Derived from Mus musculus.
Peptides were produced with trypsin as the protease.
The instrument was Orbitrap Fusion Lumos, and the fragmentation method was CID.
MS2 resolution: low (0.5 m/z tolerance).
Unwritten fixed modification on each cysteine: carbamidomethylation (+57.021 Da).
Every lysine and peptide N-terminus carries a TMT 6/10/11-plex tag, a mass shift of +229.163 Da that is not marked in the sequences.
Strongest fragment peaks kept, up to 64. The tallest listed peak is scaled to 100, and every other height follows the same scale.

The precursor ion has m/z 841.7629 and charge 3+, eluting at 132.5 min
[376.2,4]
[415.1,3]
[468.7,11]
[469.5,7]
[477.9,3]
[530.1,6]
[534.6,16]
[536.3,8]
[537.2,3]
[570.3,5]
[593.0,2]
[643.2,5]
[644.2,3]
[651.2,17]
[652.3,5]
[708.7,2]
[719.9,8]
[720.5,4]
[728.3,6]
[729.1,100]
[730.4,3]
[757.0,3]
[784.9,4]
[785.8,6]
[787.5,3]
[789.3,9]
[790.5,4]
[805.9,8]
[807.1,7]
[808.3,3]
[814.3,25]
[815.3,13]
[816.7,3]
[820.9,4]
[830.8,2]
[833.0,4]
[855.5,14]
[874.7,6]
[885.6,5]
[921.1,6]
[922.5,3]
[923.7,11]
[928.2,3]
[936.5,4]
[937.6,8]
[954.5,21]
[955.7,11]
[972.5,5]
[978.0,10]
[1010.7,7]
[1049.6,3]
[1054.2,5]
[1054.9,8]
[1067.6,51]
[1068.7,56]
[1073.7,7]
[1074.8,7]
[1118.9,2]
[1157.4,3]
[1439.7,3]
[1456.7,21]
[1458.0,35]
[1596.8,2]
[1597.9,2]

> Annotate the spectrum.
ion	m/z
y(1)	376.2
y(2)	536.3
y(3)	651.2
y(4)	814.3
y(7)	1157.4
y(10)	1456.7
y(10)^2+	729.1
b(6)	954.5
b(7)	1067.6
b(7)^2+	534.6
b(12)	1596.8
b(13)^2+	855.5
b(6)-H2O	936.5
b(7)-H2O	1049.6
y(2) 13C	537.2
y(3) 13C	652.3
y(4) 13C	815.3
b(6) 13C	955.7
b(12) 13C	1597.9

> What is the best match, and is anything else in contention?
LSYLTFIPSDDDIYDCK, probability 99%

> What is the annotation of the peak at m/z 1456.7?
The signal at m/z 1456.7 is annotated y(10): the last 10 residues (PSDDDIYDCK), charge 1+.